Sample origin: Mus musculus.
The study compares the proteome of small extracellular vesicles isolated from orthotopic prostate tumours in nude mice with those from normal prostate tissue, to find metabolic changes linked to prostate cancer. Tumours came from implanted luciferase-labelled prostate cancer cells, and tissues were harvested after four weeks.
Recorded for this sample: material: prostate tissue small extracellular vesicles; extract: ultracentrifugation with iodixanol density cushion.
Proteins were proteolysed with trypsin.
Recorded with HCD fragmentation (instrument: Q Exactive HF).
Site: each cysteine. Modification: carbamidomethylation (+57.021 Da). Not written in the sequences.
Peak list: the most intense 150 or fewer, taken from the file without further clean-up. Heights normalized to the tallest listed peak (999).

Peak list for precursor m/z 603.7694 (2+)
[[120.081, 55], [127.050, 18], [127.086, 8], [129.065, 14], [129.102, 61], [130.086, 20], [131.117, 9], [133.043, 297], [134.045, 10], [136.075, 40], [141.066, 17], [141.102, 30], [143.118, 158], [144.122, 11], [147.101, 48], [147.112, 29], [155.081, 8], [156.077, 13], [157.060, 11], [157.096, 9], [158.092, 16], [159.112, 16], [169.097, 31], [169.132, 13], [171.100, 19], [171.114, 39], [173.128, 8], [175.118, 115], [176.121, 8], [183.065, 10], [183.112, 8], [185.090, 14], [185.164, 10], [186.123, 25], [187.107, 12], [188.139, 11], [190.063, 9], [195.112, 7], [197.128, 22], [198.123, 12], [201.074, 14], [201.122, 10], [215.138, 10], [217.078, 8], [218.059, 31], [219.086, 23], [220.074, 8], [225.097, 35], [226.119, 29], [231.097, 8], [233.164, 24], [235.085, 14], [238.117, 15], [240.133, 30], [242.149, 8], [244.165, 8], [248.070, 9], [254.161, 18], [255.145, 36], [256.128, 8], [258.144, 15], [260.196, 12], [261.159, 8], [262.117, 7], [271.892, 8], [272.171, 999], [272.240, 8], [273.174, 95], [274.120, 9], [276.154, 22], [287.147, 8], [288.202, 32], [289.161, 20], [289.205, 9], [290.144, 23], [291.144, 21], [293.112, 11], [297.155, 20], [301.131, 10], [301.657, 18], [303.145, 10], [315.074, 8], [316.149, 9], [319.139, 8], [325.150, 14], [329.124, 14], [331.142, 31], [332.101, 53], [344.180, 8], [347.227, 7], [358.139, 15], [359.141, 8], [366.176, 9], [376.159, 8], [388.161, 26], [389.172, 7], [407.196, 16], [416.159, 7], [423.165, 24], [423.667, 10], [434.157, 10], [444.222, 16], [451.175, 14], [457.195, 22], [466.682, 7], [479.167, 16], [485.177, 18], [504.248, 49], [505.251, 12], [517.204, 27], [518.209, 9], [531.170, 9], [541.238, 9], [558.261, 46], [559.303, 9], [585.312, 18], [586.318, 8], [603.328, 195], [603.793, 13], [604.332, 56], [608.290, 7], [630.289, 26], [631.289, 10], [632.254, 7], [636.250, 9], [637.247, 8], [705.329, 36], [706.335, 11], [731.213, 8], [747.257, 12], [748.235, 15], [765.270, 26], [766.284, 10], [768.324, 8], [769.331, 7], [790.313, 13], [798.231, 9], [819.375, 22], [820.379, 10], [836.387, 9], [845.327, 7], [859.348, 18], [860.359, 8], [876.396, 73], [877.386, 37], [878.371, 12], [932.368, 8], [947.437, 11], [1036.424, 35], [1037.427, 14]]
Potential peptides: {"GLCGNFNGDPR": "99%"}
Mods: only the fixed ones | Chemical formula: C49H75N17O17S | Monoisotopic mass: 1205.5248 Da | Bonds covered: 8 of 10 | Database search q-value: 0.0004 | Protein match: Mucin-2 (Fcgbpl1, E9PVG8) | Position in protein: 585-595 | Organism: Mus musculus | Measured neutral mass: 1205.524 Da | Stretches of unproven order: G1-L2, G8-D9
Marked peaks: imm. F at 120.081; imm. C(cam) at 133.043; imm. C(cam) M+1 at 134.045; a2 at 143.118; a2 M+1 at 144.122; y1-NH3 at 158.092; b2 at 171.114; y1 at 175.118; y1 M+1 at 176.121; internal CG-CO at 190.063; internal CG at 218.059; y2-H2O at 254.161; y2-NH3 at 255.145; internal NF at 262.117; y2 at 272.171; y2 M+1 at 273.174; internal LC at 274.120; a3 at 303.145; internal GNF at 319.139; b3 at 331.142; internal CGN at 332.101; internal NFN at 376.159; b4 at 388.161; y4 at 444.222; internal CGNF at 479.167; b5-NH3 at 485.177; y5-NH3 at 541.238; y5 at 558.261; b6-NH3 at 632.254; y6 at 705.329; y6 M+1 at 706.335; y7 at 819.375; y7 M+1 at 820.379; y8 at 876.396; y9 at 1036.424; y9 M+1 at 1037.427